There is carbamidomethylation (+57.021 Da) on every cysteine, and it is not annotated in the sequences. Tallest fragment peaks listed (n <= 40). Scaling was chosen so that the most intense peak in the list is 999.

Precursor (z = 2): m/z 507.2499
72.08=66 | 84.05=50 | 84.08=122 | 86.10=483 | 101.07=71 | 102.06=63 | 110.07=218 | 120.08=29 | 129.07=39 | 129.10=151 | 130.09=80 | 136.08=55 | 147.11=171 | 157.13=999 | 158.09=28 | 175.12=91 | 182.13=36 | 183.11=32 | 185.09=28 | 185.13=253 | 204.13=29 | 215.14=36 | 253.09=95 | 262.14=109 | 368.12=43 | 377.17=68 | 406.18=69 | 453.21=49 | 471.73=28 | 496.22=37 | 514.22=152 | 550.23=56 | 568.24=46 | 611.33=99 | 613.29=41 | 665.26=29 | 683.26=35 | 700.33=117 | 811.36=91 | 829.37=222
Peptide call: AIESVHDDK
Posterior probability: 99%
Elemental formula: C42H68N12O17 | Calculated monoisotopic mass: 1012.4825 Da | Precursor mass error: +2.7 ppm | Bond coverage: 8 of 8 | Taxon: Caenorhabditis elegans | Peptide ends: one end was not made by the enzyme
Peak labels:
  72.08 immonium V
  84.05 immonium E-H2O
  84.08 immonium K-NH3
  86.10 immonium L/I
  102.06 immonium E
  110.07 immonium H
  129.10 y1-H2O
  130.09 y1-NH3
  147.11 y1
  157.13 a2
  185.13 b2
  253.09 int. HD
  262.14 y2
  368.12 int. HDD
  377.17 y3
  406.18 y7-H2O++
  453.21 int. ESVH
  471.73 y8++
  496.22 y4-H2O
  514.22 y4
  613.29 y5
  700.33 y6
  811.36 y7-H2O
  829.37 y7

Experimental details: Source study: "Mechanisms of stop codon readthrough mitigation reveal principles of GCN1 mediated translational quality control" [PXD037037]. Organisms in this study: Caenorhabditis elegans and Homo sapiens. Enzyme used for proteolysis: trypsin. How were the spectra acquired? On Q Exactive HF, using HCD.